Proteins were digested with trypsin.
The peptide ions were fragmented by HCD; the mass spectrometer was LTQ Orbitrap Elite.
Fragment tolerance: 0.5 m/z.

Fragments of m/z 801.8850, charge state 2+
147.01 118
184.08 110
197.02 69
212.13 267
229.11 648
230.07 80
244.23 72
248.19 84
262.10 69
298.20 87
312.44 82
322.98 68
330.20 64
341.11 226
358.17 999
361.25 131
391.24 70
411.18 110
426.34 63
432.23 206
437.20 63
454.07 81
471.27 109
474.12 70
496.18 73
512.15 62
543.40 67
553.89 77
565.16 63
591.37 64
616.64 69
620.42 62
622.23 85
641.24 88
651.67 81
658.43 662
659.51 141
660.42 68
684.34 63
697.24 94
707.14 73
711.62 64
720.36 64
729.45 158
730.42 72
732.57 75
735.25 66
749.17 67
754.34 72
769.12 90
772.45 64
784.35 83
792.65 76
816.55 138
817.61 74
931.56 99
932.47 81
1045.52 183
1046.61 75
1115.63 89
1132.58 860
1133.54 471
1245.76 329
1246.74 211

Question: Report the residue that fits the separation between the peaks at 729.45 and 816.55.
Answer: A gap of 87.10 fits serine (S), residue mass 87.03.

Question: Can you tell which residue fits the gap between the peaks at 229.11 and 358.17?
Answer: Spacing 129.06 -> glutamate (E), residue mass 129.04.

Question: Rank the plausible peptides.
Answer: NNEISNDSAPEALTK, probability 0.99

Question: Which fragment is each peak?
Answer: y1 = 147.01 | b2-NH3 = 212.13 | b2 = 229.11 | y2 = 248.19 | a3 = 330.20 | b3-NH3 = 341.11 | b3 = 358.17 | y3 = 361.25 | y4 = 432.23 | b4 = 471.27 | y5-H2O = 543.40 | y6 = 658.43 | y6 isotope = 659.51 | y7 = 729.45 | y7 isotope = 730.42 | y8 = 816.55 | y8 isotope = 817.61 | y9 = 931.56 | y10 = 1045.52 | y10 isotope = 1046.61 | y11-NH3 = 1115.63 | y11 = 1132.58 | y11 isotope = 1133.54 | y12 = 1245.76 | y12 isotope = 1246.74

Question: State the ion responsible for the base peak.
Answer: Identity of m/z 358.17: b3 - the first 3 residues (NNE), charge 1+.

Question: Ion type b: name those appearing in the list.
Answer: b2, b3 and b4.